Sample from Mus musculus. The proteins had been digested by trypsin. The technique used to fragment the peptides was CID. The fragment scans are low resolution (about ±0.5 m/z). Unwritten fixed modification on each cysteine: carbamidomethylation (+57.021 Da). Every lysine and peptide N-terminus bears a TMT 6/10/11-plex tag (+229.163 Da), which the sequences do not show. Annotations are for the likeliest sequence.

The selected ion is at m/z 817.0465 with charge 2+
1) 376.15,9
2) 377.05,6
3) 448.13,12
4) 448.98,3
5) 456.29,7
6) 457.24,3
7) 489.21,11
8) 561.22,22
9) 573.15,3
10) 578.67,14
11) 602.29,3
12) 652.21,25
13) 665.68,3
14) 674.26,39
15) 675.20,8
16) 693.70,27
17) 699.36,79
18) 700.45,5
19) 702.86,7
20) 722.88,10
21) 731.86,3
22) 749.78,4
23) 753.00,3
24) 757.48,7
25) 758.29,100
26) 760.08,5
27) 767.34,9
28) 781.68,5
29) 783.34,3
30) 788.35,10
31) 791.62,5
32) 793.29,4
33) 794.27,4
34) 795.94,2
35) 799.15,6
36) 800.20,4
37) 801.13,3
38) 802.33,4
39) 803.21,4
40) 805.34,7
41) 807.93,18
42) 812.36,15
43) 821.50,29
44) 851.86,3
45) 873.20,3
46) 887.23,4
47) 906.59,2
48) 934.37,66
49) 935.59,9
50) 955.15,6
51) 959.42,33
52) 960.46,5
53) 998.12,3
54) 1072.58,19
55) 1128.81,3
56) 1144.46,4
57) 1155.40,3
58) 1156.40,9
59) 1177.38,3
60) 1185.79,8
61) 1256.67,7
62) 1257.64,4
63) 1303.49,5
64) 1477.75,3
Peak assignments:
y1 376.15
b1 377.05
b2 448.13
b2 isotope 448.98
y2 489.21
b3 561.22
y3 602.29
b4 674.26
b4 isotope 675.20
y4 699.36
y4 isotope 700.45
prec-H2O(2+) 807.93
y5 812.36
b5 821.50
b6 934.37
y6 959.42
y6 isotope 960.46
y7 1072.58
b8 1144.46
y8 1185.79
y9 1256.67
b9 1257.64
Ranking:
1. FALLFLPIIK	very strong, 99%
Molecular formula: C78[13C]8H139N13[15N]2O15
Calculated mass: 1632.0784 Da
Precursor error: +0.0 ppm
Matched intensity: 54%
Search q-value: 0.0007
Precursor neutral mass: 1632.078 Da
Stretches of unproven order: none